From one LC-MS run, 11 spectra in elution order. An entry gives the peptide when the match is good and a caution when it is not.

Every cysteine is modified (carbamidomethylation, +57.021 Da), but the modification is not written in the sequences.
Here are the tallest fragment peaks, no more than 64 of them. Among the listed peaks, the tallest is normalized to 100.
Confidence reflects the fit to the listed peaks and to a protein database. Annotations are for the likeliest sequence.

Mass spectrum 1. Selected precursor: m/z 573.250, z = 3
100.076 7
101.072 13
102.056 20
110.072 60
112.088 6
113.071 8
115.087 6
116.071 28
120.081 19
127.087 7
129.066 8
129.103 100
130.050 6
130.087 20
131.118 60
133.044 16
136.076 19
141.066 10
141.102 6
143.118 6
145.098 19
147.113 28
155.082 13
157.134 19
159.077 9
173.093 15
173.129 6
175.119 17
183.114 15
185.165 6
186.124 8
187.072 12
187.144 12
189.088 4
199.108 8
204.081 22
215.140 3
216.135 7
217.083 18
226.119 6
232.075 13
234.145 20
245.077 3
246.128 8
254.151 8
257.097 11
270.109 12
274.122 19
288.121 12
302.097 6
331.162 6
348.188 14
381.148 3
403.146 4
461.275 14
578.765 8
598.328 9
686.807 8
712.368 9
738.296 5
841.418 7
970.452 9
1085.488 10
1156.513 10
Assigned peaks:
ion	m/z
y1 +K	147.113
y2 +S	234.145
y3 +N	348.188
y4 +L	461.275
y5 +H	598.328
y6 +N	712.368
y7 +E	841.418
y8 +E	970.452
y9 +D	1085.488
y10 +A	1156.513
y10^2+	578.765
y12^2+ +TD	686.807
b2 +LC	274.122
y1-H2O	129.103
y1-NH3	130.087
y2-H2O	216.135
y3-NH3	331.162
a2	246.128
int ATD-H2O	270.109
int ATD	288.121
int DAD	302.097
int TDAD	403.146
Imm-E	102.056
Imm-H	110.072
Imm-C(cam)	133.044
Call: LCATDADEENHLNSK via the M+1 peak
Certainty: 0.90

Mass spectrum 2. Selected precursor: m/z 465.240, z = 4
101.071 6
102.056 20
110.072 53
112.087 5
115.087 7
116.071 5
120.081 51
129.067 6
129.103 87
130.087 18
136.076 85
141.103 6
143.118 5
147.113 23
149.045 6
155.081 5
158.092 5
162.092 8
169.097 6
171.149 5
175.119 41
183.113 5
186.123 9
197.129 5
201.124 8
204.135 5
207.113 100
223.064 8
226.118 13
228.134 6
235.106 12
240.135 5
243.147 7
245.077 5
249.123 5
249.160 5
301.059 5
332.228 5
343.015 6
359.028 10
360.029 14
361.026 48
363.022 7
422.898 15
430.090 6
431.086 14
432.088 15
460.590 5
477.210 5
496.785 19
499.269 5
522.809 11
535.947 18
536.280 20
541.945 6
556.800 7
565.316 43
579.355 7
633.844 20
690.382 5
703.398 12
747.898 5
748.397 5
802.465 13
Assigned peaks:
ion	m/z
y1 +R	175.119
y7^2+	496.785
y8^2+ +H	565.316
y9^2+ +H	633.844
y9^3+	422.898
y10^2+ +I	690.382
y10^3+	460.590
y11^2+ +D	747.898
y12^3+ +E	541.945
b2 +SF	235.106
y1-NH3	158.092
y8-NH3^2+	556.800
a2	207.113
int ED	245.077
Imm-Q	101.071
Imm-E	102.056
Imm-H	110.072
Imm-R-NH3	112.087
Imm-F	120.081
Imm-Y	136.076
y11^2+ iso1	748.397
Call: SFEDIHHYREQIKR
Certainty: 0.99

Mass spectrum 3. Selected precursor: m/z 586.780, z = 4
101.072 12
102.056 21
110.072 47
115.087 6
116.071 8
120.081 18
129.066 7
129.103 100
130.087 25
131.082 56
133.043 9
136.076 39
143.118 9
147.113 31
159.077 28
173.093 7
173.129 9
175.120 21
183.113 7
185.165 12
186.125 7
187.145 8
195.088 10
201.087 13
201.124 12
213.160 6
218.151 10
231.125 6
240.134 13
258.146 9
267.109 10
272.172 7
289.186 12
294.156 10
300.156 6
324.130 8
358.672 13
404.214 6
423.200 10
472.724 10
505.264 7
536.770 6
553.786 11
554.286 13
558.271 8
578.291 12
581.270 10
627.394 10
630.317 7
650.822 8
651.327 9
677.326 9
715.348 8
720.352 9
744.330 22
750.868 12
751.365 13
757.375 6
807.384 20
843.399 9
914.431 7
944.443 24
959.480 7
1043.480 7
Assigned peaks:
ion	m/z
y1 +K	147.113
y2 +A	218.151
y3 +A	289.186
y4 +D	404.214
y5 +T	505.264
y7 +SQ	720.352
y8 +S	807.384
y9 +H	944.443
y9^2+	472.724
y10^2+ +K	536.770
y12^2+ +VE	650.822
y13^2+ +E	715.348
y14^2+ +A	750.868
b2 +SA	159.077
b3 +V	258.146
b6 +GHE	581.270
b7 +Y	744.330
b8 +V	843.399
b9 +A	914.431
b10 +E	1043.480
y1-H2O	129.103
y1-NH3	130.087
y2-NH3	201.124
b3-H2O	240.134
a2	131.082
int AE-CO	173.093
int GH	195.088
int AE	201.087
int HE	267.109
int VGH	294.156
int VAE	300.156
int GHE	324.130
int VGHE	423.200
Imm-Q	101.072
Imm-E	102.056
Imm-H	110.072
Imm-Y	136.076
y12^2+ iso1	651.327
y14^2+ iso1	751.365
Call: SAVGHEYVAEVEKHSSQTDAAK via the M+1 peak
Certainty: 0.90

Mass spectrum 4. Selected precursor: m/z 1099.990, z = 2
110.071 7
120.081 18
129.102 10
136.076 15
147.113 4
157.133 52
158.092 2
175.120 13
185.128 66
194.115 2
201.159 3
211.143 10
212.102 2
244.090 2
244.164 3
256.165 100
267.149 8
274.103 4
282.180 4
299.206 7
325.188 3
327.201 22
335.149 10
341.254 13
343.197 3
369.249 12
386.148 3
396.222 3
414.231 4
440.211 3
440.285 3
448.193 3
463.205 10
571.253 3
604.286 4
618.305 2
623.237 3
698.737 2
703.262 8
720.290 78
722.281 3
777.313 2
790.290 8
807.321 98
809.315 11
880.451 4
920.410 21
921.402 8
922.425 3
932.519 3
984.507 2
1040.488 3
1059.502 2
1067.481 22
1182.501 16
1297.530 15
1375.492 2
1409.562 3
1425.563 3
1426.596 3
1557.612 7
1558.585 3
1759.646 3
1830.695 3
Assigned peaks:
ion	m/z
y1 +R	175.120
y2 +C	335.149
y4 +GA	463.205
y5 +C	623.237
y6 +P	720.290
y7 +S	807.321
y8 +I	920.410
y9 +F	1067.481
y10 +D	1182.501
y11 +D	1297.530
b2 +AI	185.128
b3 +A	256.165
b4 +I	369.249
b5 +A	440.285
y1-NH3	158.092
y6-NH3	703.262
y7-NH3	790.290
a2	157.133
a4	341.254
int QD	244.090
int ASD	274.103
int AIAS	343.197
int PCGA	386.148
Imm-F	120.081
Call: AIAIASDMQDDFISPCGACR via the M+1 peak
Certainty: 0.50
Runners-up: AIAIASDMQ(+0.98)DDFISPCGACR (confidence 0.40)
Deamidation and a 13C precursor both add about 1 Da.

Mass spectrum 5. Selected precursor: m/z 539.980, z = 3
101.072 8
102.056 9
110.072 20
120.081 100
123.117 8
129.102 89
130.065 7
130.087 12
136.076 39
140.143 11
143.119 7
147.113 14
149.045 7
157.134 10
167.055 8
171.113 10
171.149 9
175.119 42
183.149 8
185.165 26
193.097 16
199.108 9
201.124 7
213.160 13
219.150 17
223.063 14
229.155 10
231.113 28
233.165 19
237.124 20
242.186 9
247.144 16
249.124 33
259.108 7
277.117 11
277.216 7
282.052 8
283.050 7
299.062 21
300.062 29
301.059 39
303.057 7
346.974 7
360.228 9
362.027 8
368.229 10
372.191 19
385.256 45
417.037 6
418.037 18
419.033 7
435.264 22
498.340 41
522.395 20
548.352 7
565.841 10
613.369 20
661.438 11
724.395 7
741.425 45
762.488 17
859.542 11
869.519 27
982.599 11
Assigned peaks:
ion	m/z
y1 +R	175.119
y3 +PL	385.256
y4 +I	498.340
y5 +D	613.369
y6 +Q	741.425
y7 +K	869.519
y7^2+	435.264
y8 +L	982.599
b2 +EF	277.117
y3-NH3	368.229
y6-NH3	724.395
b2-H2O	259.108
b3-H2O	372.191
a1	102.056
a2	249.124
int FIV	360.228
Imm-Q	101.072
Imm-F	120.081
Call: EFIVFLKQDIPLR
Certainty: 0.90

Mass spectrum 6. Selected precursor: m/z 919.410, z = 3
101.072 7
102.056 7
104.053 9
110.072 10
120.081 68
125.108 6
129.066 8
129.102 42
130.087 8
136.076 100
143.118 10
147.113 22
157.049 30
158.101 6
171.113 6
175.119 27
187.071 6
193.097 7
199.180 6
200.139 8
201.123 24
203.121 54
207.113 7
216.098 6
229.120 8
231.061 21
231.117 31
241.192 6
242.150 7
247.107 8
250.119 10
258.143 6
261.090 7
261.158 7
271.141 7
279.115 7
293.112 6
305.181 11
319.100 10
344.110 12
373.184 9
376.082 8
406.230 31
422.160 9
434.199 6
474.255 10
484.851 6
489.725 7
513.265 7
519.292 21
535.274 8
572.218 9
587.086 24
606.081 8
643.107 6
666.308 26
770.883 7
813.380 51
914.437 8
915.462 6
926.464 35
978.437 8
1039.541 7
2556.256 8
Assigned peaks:
ion	m/z
y1 +K	147.113
y3 +SA	305.181
y4 +T	406.230
y5 +E	535.274
y6 +M	666.308
y7 +F	813.380
y8 +L	926.464
y9 +L	1039.541
b2 +MV	231.117
y1-H2O	129.102
y1-NH3	130.087
y2-H2O	200.139
y2-NH3	201.123
a2	203.121
int AD	187.071
int VE	229.120
int DD	231.061
int ME	261.090
int LF	261.158
int AQA	271.141
int FM	279.115
int EY	293.112
Imm-Q	101.072
Imm-E	102.056
Imm-M	104.053
Imm-F	120.081
Imm-Y	136.076
Call: MVEYEEAQAYADDNSLLFMETSAK via the M+1 peak
Certainty: 0.90

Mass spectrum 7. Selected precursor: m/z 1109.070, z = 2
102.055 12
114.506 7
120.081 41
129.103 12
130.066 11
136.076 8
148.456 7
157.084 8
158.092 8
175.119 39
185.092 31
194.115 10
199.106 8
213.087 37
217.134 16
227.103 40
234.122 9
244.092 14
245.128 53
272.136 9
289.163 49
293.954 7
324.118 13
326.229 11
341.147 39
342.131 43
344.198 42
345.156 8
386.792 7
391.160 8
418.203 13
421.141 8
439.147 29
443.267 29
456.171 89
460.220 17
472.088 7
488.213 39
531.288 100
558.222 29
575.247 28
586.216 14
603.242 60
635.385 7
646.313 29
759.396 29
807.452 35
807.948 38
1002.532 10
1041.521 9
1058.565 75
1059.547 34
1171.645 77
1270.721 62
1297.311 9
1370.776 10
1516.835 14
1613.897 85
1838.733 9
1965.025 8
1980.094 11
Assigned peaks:
ion	m/z
y1 +R	175.119
y2 +N	289.163
y3 +E	418.203
y4 +L	531.288
y5 +D	646.313
y6 +I	759.396
y9 +GNK	1058.565
y10 +L	1171.645
y11 +V	1270.721
y13 +FV	1516.835
y14 +P	1613.897
y14^2+	807.452
y17^2+ +ENF	1002.532
b2 +DP	213.087
b3 +E	342.131
b4 +N	456.171
b5 +F	603.242
y1-NH3	158.092
y2-NH3	272.136
y9-NH3	1041.521
b3-H2O	324.118
b4-NH3	439.147
b5-NH3	586.216
a2	185.092
a5	575.247
int PE-CO	199.106
int FP-CO	217.134
int PE	227.103
int EN	244.092
int FP	245.128
int PEN	341.147
int PFV	344.198
int ENF	391.160
int PFVV	443.267
int PENF	488.213
Imm-E	102.055
Imm-F	120.081
y14^2+ iso1	807.948
Call: DPENFPFVVLGNKIDLENR via the M+1 peak
Certainty: 0.90

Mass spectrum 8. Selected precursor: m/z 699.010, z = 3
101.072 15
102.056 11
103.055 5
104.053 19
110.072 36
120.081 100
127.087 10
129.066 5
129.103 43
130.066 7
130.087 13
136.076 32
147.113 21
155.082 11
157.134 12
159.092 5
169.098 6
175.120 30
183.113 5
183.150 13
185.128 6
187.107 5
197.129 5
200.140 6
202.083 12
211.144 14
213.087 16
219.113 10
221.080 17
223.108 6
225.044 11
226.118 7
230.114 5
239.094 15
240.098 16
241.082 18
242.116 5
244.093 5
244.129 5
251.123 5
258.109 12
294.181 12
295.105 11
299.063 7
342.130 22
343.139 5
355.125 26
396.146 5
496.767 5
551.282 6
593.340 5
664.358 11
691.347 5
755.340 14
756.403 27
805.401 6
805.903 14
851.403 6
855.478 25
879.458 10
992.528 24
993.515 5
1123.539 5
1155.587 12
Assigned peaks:
ion	m/z
y1 +R	175.120
y5	593.340
y6 +Y	756.403
y7 +V	855.478
y8 +H	992.528
y8^2+	496.767
y9 +Y	1155.587
y13^2+	805.401
b2 +QE	258.109
b2-H2O	240.098
b2-NH3	241.082
b3-H2O	355.125
a1	101.072
a2	230.114
int AL-CO	157.134
int LP-CO	183.150
int AL	185.128
int LP	211.144
int PD	213.087
int FA	219.113
int PDE	342.130
int PDEIYH	755.340
Imm-E	102.056
Imm-H	110.072
Imm-F	120.081
Imm-Y	136.076
Call: QEN(+0.98)LPDEIYHVYSFALR
Certainty: 0.95

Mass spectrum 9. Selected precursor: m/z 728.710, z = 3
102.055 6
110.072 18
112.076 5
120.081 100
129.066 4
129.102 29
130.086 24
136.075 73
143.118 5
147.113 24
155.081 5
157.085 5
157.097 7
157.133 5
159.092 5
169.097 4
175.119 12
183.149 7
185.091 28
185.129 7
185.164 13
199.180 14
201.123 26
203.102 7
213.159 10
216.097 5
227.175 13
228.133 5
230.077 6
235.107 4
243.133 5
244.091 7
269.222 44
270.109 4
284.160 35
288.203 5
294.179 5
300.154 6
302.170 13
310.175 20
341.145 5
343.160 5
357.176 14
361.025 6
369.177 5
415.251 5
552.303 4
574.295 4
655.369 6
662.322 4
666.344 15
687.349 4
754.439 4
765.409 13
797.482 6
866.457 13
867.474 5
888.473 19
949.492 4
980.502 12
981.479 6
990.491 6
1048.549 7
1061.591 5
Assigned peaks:
ion	m/z
y1 +K	147.113
y2 +Y	310.175
y4 +EI	552.303
y5 +N	666.344
y6 +V	765.409
y7 +T	866.457
y8 +N	980.502
b2 +TT	203.102
b3 +V	302.170
b4 +L	415.251
y1-H2O	129.102
y1-NH3	130.086
b2-H2O	185.091
b3-H2O	284.160
int LA-CO	157.133
int LA	185.129
int VL-CO	185.164
int LL-CO	199.180
int TV	201.123
int VL	213.159
int NT	216.097
int LL	227.175
int EI	243.133
int NE	244.091
int LAD	300.154
int VNE	343.160
int NEI	357.176
Imm-E	102.055
Imm-F	120.081
Imm-Y	136.075
Call: TTVLLADIN(+0.98)DFNTVNEIYK
Certainty: 0.65
Runners-up: TTVLLADINDFNTVNEIYK via the M+1 peak (confidence 0.30); TTVLLADINDFN(+0.98)TVNEIYK (confidence 0.05)

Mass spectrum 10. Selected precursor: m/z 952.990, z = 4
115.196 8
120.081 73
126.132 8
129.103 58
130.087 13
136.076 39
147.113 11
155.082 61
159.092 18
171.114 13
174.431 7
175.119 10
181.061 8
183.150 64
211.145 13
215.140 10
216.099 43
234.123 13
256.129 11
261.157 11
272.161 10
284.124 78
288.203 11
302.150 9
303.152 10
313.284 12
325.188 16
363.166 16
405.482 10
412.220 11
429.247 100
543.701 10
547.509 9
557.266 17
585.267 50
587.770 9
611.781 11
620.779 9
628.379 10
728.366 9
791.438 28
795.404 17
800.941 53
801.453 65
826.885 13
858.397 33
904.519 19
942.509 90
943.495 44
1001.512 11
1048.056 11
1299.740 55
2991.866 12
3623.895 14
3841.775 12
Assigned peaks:
ion	m/z
y1 +K	147.113
y2 +N	261.157
y4 +PA	429.247
y6 +AK	628.379
y7 +Y	791.438
y8 +I	904.519
y12	1299.740
y15^2+ +PGF	800.941
y18^2+ +PGE	942.509
b2 +SQ	216.099
b11^2+	620.779
b15^2+	858.397
y1-H2O	129.103
y1-NH3	130.087
y4-NH3	412.220
b11-H2O^2+	611.781
int PG	155.082
int LG	171.114
int PI-CO	183.150
int PI	211.145
int TL	215.140
int TLG	272.161
int PGE	284.124
int PGF	302.150
int PLN	325.188
int TNF	363.166
int PGEPGF	585.267
Imm-F	120.081
Imm-Y	136.076
Call: SQGEKEM(+15.99)YTLGITNFPIPGEPGFPLNAIYAKPANK
Certainty: 0.90

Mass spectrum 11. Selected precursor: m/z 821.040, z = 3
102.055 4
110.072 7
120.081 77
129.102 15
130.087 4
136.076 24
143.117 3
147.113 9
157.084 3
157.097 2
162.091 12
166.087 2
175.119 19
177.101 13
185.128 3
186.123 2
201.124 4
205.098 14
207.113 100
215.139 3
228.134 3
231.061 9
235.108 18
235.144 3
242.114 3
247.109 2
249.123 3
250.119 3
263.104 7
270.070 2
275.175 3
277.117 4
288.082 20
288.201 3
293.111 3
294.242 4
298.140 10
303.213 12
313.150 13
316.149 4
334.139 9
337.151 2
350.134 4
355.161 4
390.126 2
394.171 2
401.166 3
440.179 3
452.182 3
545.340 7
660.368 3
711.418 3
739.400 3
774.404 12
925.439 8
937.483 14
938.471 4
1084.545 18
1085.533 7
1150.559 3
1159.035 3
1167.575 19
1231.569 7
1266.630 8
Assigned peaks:
ion	m/z
y1 +R	175.119
y2 +K	303.213
y4 +IE	545.340
y5 +D	660.368
y6 +N	774.404
y7 +Y	937.483
y8 +F	1084.545
y9 +M(+15.99)	1231.569
b2 +SF	235.108
b3 +D	350.134
y9-CH4SO	1167.575
a2	207.113
int GF-CO	177.101
int GF	205.098
int GLG	228.134
int DD	231.061
int VM(+15.99)	247.109
int FE-CO	249.123
int FD	263.104
int FE	277.117
int DDG	288.082
int EY	293.111
int GFE	334.139
int DDGL	401.166
int FEY	440.179
Imm-E	102.055
Imm-F	120.081
Imm-Y	136.076
Call: SFDDGLGFEYVM(+15.99)FYNDIEKR
Certainty: 0.99

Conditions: Sample origin: Homo sapiens. Experimental condition: material: peripheral blood mononuclear cells; treatment: inflammatory stimulation; extract: cytoplasmic protein fraction; method: Q Exactive, shotgun LC-MS/MS. The digest was prepared with trypsin. The technique used to fragment the peptides was HCD.